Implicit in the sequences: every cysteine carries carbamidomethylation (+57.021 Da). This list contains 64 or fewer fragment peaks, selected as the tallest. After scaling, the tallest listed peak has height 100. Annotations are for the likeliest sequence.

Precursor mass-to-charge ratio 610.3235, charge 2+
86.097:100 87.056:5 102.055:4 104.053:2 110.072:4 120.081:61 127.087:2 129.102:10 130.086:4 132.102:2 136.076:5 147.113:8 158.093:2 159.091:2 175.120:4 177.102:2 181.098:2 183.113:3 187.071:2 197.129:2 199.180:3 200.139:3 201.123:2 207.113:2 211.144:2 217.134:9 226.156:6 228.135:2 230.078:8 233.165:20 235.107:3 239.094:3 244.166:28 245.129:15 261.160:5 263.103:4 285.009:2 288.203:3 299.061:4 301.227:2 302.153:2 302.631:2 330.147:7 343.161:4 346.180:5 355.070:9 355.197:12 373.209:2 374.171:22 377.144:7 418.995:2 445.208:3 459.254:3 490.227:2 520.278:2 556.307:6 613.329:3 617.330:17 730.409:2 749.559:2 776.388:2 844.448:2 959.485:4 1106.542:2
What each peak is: y(1) = 147.11 | y(2) = 244.17 | y(3) = 373.21 | y(4) = 520.28 | y(5) = 617.33 | y(6) = 730.41 | y(7) = 844.45 | y(8) = 959.49 | y(9) = 1106.54 | b(2) = 261.16 | b(4) = 490.23 | y(1)-H2O = 129.10 | y(1)-NH3 = 130.09 | y(2)-H2O = 226.16 | y(3)-H2O = 355.20 | a(2) = 233.17 | int NL-CO = 200.14 | int LP = 211.14 | int PF-CO = 217.13 | int NL = 228.14 | int DN = 230.08 | int FD-CO = 235.11 | int PF = 245.13 | int FD = 263.10 | int DNL = 343.16 | int PFE = 374.17 | int FDN = 377.14 | immonium L/I = 86.10 | immonium N = 87.06 | immonium E = 102.06 | immonium F = 120.08
Ranking: {"IFDNLPFEPK": 0.99}
Error: +3.3 ppm | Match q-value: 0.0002 | Taxon: Plasmodium falciparum | Measured neutral mass: 1218.632 Da | Order not shown by the fragments: none

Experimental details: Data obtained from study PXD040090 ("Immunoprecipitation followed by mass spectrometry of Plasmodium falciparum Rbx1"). The sample was prepared from Plasmodium falciparum 3D7. The sample: genotype: episomal PfRbx1-myc expression; treatment: Myc-Trap immunoprecipitation; extract: anti-Myc immunoprecipitate eluate. The digestion used trypsin. Spectra were acquired by HCD fragmentation; the instrument was Q Exactive HF.